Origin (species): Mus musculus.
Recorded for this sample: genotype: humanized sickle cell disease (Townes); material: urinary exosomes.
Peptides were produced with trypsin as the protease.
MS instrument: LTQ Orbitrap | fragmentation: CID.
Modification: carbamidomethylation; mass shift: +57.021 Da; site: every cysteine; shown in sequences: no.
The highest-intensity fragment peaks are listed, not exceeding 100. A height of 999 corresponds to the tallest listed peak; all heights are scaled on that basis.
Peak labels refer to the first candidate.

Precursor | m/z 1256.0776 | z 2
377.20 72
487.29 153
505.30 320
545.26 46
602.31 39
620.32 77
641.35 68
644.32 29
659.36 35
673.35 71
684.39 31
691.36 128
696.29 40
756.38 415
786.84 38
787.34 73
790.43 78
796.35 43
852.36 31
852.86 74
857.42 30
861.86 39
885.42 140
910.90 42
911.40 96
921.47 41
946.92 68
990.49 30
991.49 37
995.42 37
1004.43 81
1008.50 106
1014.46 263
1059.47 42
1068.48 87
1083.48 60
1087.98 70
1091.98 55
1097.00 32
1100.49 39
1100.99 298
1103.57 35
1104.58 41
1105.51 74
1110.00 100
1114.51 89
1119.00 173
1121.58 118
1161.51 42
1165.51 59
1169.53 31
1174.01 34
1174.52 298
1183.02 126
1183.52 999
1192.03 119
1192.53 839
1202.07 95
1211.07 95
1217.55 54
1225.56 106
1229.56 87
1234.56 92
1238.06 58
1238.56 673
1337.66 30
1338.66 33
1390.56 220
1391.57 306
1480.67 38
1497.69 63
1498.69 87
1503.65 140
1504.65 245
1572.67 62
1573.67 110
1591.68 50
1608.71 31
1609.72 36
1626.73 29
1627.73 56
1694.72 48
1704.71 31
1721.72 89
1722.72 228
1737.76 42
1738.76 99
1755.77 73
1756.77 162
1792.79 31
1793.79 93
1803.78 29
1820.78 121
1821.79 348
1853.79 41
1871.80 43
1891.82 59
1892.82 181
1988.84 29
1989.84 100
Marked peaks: 377.20 -> y3 +TEK, 505.30 -> y4 +K, 620.32 -> y5 +D, 691.36 -> y6 +A, 790.43 -> y7 +V, 921.47 -> y8 +M, 1008.50 -> y9 +S, 1121.58 -> y10 +L, 1337.66 -> y12 +SE, 1497.69 -> y13 +C, 1626.73 -> y14 +E, 1755.77 -> y15 +E, 641.35 -> b5, 756.38 -> b6 +D, 885.42 -> b7 +E, 1014.46 -> b8 +E, 1390.56 -> b11 +CSE, 1503.65 -> b12 +L, 1721.72 -> b14 +SM, 1820.78 -> b15 +V, 910.90 -> b15++, 1891.82 -> b16 +A, 1183.02 -> b20++, 487.29 -> y4-H2O, 602.31 -> y5-H2O, 673.35 -> y6-H2O, 990.49 -> y9-H2O, 1103.57 -> y10-H2O, 1480.67 -> y13-NH3, 1608.71 -> y14-H2O, 1737.76 -> y15-H2O, 1105.51 -> y19-NH3++, 1572.67 -> b13-H2O, 786.84 -> b13-H2O++, 1704.71 -> b14-NH3, 852.36 -> b14-H2O++, 1988.84 -> b17-H2O, 1989.84 -> b17-NH3, 995.42 -> b17-NH3++, 1059.47 -> b18-NH3++, 1110.00 -> b19-NH3++, 1174.01 -> b20-H2O++, 857.42 -> a7, 1792.79 -> a15, 991.49 -> y9-H2O M+1, 1104.58 -> y10-H2O M+1, 1338.66 -> y12 M+1, 1391.57 -> b11 M+1, 1498.69 -> y13 M+1, 1504.65 -> b12 M+1, 1573.67 -> b13-H2O M+1, 1609.72 -> y14-H2O M+1, 1627.73 -> y14 M+1
Suggested sequence: FHTVRDEECSELSMVADKTEK
How sure: very high
PTMs: only the fixed ones | Formula: C104H167N29O39S2 | Calculated mass: 2510.1417 Da | Precursor mass error: -0.4 ppm | Intensity explained: 43% | Bonds covered: 14 of 20 | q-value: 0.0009 | Residues whose order the peaks leave open: F1-R5, S10-E11, T19-E20